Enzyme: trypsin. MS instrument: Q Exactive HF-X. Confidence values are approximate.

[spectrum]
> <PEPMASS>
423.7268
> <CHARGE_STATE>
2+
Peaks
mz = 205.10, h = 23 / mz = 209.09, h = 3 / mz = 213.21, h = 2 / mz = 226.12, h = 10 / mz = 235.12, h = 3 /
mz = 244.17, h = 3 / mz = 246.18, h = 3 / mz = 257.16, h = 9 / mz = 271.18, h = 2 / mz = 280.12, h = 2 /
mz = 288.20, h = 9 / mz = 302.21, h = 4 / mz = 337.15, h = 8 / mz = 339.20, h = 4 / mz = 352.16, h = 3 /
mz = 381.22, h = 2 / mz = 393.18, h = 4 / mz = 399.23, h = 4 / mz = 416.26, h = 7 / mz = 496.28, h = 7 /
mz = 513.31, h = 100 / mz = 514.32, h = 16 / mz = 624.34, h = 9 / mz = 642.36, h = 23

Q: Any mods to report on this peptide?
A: Negative.

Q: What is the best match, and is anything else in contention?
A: GFEPQIR
Reliability: near certain, 98%
Could also be: none close

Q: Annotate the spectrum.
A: 205.10 b2; 226.12 internal-PQ; 257.16 y4++; 271.18 y2-NH3; 288.20 y2; 339.20 internal-PQI; 399.23 y3-NH3; 416.26 y3; 496.28 y4-NH3; 513.31 y4; 624.34 y5-H2O; 642.36 y5

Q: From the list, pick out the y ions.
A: y2, y3, y4 and y5.